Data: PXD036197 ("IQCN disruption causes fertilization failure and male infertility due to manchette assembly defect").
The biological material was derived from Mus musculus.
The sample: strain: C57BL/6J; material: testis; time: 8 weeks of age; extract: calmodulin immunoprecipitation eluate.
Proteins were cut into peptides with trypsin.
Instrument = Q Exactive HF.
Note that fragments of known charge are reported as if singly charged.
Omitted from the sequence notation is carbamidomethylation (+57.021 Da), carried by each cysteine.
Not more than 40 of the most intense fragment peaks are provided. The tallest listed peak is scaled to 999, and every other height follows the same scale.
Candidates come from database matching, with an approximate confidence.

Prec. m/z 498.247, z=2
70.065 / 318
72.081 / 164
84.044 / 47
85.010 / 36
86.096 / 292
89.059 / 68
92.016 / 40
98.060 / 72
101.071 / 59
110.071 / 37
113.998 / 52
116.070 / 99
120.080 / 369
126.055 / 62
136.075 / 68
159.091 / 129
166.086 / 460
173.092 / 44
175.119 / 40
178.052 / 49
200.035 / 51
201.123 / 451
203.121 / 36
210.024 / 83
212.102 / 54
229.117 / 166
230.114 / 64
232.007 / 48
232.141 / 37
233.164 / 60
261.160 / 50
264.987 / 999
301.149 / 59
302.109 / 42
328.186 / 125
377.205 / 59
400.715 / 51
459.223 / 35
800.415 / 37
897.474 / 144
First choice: DIVMTQAAF
P(correct): 0.95
Next best: none
Elemental formula: C44H70N10O14S
Calculated mass: 994.4794 Da
Bond coverage: 4 of 8
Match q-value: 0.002
Observed mass: 994.479 Da
Order not fixed by the main ion series: D1-I2, T5-A8
Fragment matches: 166.086 y1, 229.117 b2, 328.186 b3, 459.223 b4, 201.123 a2, 301.149 internal TQA, 72.081 Imm-V, 84.044 Imm-Q-NH3, 86.096 Imm-L/I, 101.071 Imm-Q, 120.080 Imm-F